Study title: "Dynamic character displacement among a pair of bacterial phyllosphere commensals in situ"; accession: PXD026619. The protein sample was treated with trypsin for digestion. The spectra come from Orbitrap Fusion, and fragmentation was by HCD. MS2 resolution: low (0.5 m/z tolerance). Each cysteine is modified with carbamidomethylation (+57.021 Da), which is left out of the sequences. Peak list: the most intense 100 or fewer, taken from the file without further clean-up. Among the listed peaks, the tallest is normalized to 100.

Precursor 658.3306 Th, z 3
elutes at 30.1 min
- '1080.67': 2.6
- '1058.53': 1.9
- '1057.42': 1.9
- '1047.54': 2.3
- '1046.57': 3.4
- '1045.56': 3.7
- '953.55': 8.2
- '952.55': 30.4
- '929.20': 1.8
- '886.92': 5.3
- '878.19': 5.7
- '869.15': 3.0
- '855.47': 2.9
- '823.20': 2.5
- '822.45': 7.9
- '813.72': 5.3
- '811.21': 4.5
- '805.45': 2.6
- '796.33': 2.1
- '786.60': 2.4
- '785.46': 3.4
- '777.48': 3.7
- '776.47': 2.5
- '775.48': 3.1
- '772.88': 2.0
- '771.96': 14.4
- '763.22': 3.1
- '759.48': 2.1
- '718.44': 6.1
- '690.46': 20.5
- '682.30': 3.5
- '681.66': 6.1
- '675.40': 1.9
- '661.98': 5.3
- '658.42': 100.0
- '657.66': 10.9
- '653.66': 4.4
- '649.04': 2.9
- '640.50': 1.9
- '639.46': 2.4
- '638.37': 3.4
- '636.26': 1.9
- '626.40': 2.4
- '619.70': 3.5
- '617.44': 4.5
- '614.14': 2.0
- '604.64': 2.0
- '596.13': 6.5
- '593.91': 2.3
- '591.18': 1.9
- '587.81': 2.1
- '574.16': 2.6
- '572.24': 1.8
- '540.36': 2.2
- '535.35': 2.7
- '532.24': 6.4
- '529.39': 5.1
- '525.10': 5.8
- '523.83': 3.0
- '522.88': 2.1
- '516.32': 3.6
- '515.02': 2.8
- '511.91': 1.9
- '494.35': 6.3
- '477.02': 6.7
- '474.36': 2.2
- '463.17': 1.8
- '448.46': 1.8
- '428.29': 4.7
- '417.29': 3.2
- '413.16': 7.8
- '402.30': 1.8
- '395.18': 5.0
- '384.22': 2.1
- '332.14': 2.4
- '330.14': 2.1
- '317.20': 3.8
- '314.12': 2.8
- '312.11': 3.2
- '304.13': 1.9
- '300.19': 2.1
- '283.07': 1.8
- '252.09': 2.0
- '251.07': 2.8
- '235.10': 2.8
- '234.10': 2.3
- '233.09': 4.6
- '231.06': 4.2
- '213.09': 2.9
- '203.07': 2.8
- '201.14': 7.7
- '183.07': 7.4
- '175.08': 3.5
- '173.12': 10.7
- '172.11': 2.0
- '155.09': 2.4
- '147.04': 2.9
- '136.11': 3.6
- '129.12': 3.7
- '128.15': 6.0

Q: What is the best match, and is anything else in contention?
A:
#1 VTETYGNQQPHTTVIER [near certain]

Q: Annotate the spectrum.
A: imm Y 136.11, a2 173.12, y1 175.08, b2-H2O 183.07, b2 201.14, y2 304.13, b3 330.14, b4-H2O 413.16, y3 417.29, y8²⁺ 477.02, y4 516.32, y5 617.44, y11²⁺ 661.98, y12²⁺ 690.46, y6 718.44, y13²⁺ 771.96, y14²⁺ 822.45, y7 855.47, y15²⁺ 886.92, y8 952.55, y8 13C 953.55, y9 1080.67

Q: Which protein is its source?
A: Uncharacterized protein (NS258_17960, A0A147J3V1, Sphingomonas sanguinis), residues 6 to 22.

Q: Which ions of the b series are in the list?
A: b2 and b3.